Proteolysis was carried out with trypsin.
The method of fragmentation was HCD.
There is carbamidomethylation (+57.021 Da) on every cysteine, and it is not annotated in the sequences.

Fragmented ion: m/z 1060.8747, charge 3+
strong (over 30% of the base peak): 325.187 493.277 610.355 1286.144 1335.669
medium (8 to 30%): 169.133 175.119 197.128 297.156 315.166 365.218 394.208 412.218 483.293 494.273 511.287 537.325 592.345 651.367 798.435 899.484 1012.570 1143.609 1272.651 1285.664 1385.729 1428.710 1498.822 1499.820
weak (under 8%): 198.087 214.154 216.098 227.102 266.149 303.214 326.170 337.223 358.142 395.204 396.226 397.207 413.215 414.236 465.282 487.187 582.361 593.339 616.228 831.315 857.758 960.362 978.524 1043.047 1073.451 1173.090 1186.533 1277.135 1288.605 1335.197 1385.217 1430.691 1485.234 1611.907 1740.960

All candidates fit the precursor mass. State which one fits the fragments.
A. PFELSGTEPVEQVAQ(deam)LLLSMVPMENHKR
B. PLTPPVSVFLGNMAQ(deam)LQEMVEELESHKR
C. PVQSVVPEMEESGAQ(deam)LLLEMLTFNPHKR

Selected: C, PVQSVVPEMEESGAQ(deam)LLLEMLTFNPHKR.

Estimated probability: 0.99
Matched peaks:
- y1, 175.119
- y2, 303.214
- y4, 537.325
- y5, 651.367
- y6, 798.435
- y7, 899.484
- y8, 1012.570
- y9, 1143.609
- y10, 1272.651
- y11, 1385.729
- y12, 1498.822
- y13, 1611.907
- y14, 1740.960
- y17^2, 978.524
- y18^2, 1043.047
- y20^2, 1173.090
- y22^2, 1286.144
- y23^2, 1335.669
- y25^2, 1428.710
- b2, 197.128
- b3, 325.187
- b4, 412.218
- b5, 511.287
- b6, 610.355
- y22-H2O^2, 1277.135
- b4-H2O, 394.208
- b5-H2O, 493.277
- b6-H2O, 592.345
- b26-H2O^2, 1430.691
- a2, 169.133
- a5, 483.293
- a6, 582.361
- int QS-H2O, 198.087
- int QS, 216.098
- int PE, 227.102
- int VQS-H2O, 297.156
- int VQS, 315.166
- int VPE, 326.170
- int PEM, 358.142
- int VQSV, 414.236
- int PEME, 487.187
- int PEMEE, 616.228
- y12 iso1, 1499.820